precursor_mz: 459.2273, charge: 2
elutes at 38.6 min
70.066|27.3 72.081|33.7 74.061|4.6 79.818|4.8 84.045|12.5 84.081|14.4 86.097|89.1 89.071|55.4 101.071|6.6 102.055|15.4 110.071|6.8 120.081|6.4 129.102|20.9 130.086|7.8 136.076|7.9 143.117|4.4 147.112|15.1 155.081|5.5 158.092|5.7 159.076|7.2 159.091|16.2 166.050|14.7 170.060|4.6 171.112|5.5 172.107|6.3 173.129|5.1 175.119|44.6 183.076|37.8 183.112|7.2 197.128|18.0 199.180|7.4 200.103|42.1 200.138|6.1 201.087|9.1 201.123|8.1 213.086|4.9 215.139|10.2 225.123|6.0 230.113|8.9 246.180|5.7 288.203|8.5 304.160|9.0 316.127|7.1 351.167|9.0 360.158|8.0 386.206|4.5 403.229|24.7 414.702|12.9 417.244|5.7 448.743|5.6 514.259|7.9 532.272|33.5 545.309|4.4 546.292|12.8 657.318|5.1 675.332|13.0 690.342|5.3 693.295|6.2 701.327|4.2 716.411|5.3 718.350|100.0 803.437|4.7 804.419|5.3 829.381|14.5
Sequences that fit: {"AQWEVER": "confident"}
Elemental formula: C40H60N12O13
Calculated mass: 916.4403 Da
Error: -0.3 ppm
Share of listed intensity explained: 48%
Bond coverage: 5 of 6
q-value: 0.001
Species: Mus musculus
Stretches of unproven order: A1-Q2
Fragment assignments:
- 175.119: y1
- 304.160: y2
- 403.229: y3
- 532.272: y4
- 718.350: y5
- 200.103: b2
- 158.092: y1-17
- 386.206: y3-17
- 514.259: y4-18
- 701.327: y5-17
- 351.167: y5-17^2+
- 829.381: y6-17
- 414.702: y6-18^2+
- 183.076: b2-17
- 172.107: a2
- 316.127: int WE
- 72.081: imm(V)
- 84.045: imm(E-18)
- 101.071: imm(Q)
- 102.055: imm(E)
- 159.091: imm(W)

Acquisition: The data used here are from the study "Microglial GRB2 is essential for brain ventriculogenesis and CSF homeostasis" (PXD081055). Taxonomy: Mus musculus. The sample: material: whole brain; genotype: microglia-specific Grb2 knockout (Cx3cr1-Cre Grb2 fl/fl); health: hydrocephalus. Protease for the digest: trypsin. Instrument = Q Exactive Plus; fragmentation = HCD.